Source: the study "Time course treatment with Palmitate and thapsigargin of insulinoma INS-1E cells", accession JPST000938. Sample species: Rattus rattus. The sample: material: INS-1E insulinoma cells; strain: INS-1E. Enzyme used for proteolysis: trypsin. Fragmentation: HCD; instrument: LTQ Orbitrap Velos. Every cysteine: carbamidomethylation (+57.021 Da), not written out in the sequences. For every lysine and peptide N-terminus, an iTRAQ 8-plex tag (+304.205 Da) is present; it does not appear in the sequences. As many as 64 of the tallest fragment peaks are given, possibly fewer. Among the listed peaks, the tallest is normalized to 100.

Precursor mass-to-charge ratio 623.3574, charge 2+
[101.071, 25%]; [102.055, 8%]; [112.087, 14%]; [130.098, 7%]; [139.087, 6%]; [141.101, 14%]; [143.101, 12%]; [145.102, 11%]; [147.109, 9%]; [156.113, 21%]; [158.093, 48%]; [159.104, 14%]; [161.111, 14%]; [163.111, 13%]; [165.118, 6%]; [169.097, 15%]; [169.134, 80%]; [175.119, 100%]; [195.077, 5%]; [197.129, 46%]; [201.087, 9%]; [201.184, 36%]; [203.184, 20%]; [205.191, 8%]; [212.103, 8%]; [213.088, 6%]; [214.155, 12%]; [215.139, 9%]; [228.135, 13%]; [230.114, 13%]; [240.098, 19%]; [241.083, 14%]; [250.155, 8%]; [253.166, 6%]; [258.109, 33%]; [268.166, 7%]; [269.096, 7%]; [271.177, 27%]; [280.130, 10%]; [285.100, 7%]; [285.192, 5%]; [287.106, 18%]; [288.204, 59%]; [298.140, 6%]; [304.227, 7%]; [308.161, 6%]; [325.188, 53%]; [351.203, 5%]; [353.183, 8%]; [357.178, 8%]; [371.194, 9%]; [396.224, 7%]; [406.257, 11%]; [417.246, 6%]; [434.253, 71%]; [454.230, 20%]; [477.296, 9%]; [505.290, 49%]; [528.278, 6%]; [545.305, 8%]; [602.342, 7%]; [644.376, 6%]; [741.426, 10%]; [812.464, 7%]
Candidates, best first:
1. EAPVQELR (0.99)
Bonds covered: 7 of 7
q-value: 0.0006
Peaks accounted for: 175.119 [y(1)], 434.253 [b(1)], 288.204 [y(2)], 325.188 [int. PVQ], 505.290 [b(2)], 158.093 [y(1)-NH3], 271.177 [y(2)-NH3], 101.071 [Q immonium], 454.230 [int. PVQE], 112.087 [R-NH3 immonium], 406.257 [a(1)], 741.426 [y(6)], 371.194 [int. QEL], 477.296 [a(2)], 102.055 [E immonium], 545.305 [y(4)], 353.183 [int. QEL-H2O], 357.178 [int. VQE], 268.166 [int. APV], 602.342 [b(3)], 396.224 [int. APVQ], 812.464 [y(7)], 528.278 [y(4)-NH3], 644.376 [y(5)], 417.246 [y(3)]